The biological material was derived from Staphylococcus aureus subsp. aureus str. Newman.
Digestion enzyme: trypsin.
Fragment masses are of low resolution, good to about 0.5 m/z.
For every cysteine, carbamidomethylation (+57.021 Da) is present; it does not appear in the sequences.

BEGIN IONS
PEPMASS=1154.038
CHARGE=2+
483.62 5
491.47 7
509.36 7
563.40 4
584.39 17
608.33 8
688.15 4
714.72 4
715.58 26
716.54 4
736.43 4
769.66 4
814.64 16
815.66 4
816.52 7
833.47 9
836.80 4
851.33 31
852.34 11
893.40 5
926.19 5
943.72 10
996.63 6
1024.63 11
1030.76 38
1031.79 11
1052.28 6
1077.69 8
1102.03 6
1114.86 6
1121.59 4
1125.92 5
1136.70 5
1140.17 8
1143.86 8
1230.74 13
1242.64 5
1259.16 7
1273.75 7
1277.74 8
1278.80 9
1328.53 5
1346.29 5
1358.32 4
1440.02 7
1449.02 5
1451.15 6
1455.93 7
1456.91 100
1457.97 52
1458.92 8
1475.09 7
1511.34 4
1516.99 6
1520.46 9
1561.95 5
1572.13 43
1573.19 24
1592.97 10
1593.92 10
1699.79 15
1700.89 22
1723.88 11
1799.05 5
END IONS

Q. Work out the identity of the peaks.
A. y4 = 483.62 | y5 = 584.39 | y6 = 715.58 | y7 = 814.64 | y8 = 943.72 | y9 = 1030.76 | y10 = 1143.86 | y11 = 1230.74 | y13 = 1456.91 | y14 = 1572.13 | y15 = 1699.79 | y16 = 1799.05 | b4 = 509.36 | b5 = 608.33 | b6 = 736.43 | b7 = 851.33 | b9 = 1077.69 | b11 = 1277.74 | b14 = 1592.97 | b15 = 1723.88 | y10-H2O = 1125.92 | y13-NH3 = 1440.02 | b4-H2O = 491.47 | b7-H2O = 833.47 | a10 = 1136.70 | y6 isotope = 716.54 | y7 isotope = 815.66 | b7 isotope = 852.34 | y9 isotope = 1031.79 | y13 isotope = 1457.97 | y14 isotope = 1573.19 | b14 isotope = 1593.92

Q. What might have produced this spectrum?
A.
1. YSEEVQDPESLSEVMTNAIR[+10.0083] | secure

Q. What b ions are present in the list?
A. b4, b5, b6, b7, b9, b11, b14 and b15.

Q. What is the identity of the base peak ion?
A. At m/z 1456.91: y13, corresponding to the last 13 residues (PESLSEVMTNAIR), charge 1+.